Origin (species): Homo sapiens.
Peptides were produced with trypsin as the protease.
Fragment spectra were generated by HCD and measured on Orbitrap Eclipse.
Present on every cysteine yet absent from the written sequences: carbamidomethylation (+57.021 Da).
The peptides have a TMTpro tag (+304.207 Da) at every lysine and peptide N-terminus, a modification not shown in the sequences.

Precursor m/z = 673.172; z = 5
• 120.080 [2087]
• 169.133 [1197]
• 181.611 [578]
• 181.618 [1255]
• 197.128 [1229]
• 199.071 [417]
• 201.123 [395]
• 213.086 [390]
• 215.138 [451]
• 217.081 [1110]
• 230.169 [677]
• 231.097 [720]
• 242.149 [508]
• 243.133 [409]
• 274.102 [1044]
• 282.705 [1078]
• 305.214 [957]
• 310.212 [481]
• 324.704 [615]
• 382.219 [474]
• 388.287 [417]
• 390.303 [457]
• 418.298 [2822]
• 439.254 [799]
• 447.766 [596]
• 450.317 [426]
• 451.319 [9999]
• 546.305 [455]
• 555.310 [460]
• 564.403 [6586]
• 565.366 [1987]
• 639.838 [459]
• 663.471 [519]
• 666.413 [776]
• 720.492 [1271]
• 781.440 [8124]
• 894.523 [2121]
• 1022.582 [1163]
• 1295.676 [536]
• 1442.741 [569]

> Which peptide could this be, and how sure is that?
IFTDLQSEGFPVIETSTLTEEGVIK
How sure: very high

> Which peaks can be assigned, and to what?
451.319 y1, 781.440 b4, 564.403 y2, 418.298 b1, 894.523 b5, 120.080 imm. F, 565.366 b2, 720.492 y4, 197.128 int PV, 169.133 int PV-CO, 1022.582 b6, 217.081 int TD, 282.705 y2++, 274.102 int SEG, 305.214 whole tag, 439.254 int PVIE, 666.413 b3, 231.097 int ET, 1442.741 b10, 1295.676 b9, 663.471 y3, 242.149 int LQ, 310.212 int PVI, 390.303 a1, 215.138 int TL, 199.071 int TD-H2O, 243.133 int IE, 213.086 int ET-H2O

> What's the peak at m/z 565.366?
At m/z 565.366: b2, corresponding to the first 2 residues (IF), charge 1+.

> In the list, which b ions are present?
b1, b2, b3, b4, b5, b6, b9 and b10.